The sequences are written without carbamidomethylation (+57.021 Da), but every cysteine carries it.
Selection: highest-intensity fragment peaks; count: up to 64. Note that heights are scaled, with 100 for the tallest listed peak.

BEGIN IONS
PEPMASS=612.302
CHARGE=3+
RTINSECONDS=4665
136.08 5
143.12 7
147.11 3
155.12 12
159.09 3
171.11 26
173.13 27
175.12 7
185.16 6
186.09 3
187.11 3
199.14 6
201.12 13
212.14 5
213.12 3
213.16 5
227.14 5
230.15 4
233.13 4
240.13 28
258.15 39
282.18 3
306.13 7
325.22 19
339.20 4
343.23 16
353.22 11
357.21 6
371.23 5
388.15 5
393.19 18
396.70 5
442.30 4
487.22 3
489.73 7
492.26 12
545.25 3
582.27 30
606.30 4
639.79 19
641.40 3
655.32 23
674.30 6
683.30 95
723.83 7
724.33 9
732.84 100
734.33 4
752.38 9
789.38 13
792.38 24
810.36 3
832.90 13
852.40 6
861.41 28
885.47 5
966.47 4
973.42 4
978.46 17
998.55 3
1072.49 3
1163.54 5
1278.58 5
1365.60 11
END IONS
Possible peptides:
- LGSIVSDGQWHYVSMR: confident
Mods: none
Elemental formula: C81H123N23O24S
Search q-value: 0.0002
Protein: Uncharacterized protein (WBGene00104946, A0A8R1YFW3)
Taxon: Pristionchus pacificus
Measured neutral mass: 1833.884 Da
Order not fixed by the main ion series: G8-Q9, S14-M15
Fragment assignments:
* 175.12 = y1+
* 393.19 = y3+
* 492.26 = y4+
* 655.32 = y5+
* 792.38 = y6+
* 396.70 = y6++
* 978.46 = y7+
* 489.73 = y7++
* 1163.54 = y9+
* 582.27 = y9++
* 1278.58 = y10+
* 639.79 = y10++
* 1365.60 = y11+
* 683.30 = y11++
* 732.84 = y12++
* 789.38 = y13++
* 832.90 = y14++
* 861.41 = y15++
* 171.11 = b2+
* 258.15 = b3+
* 371.23 = b4+
* 545.25 = y8-NH3++
* 674.30 = y11-H2O++
* 723.83 = y12-H2O++
* 724.33 = y12-NH3++
* 852.40 = y15-H2O++
* 240.13 = b3-H2O+
* 353.22 = b4-H2O+
* 143.12 = a2+
* 230.15 = a3+
* 343.23 = a4+
* 606.30 = prec-H2O+++
* 173.13 = int SI-CO
* 185.16 = int IV-CO
* 186.09 = int GQ
* 187.11 = int VS
* 201.12 = int SI
* 213.16 = int IV
* 357.21 = int GSIV
* 388.15 = int SDGQ
* 136.08 = imm. Y
* 159.09 = imm. W

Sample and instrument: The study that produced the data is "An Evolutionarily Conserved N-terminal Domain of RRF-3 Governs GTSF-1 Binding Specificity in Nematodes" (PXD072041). The study's record names Caenorhabditis briggsae and Pristionchus pacificus. Sample conditions: material: whole animals (gravid adults); genotype: wild type; treatment: IgG control (rabbit IgG); time: adult; extract: immunoprecipitation. Cleaved with trypsin. The fragmentation method was HCD, and the measurements were made on Q Exactive Plus.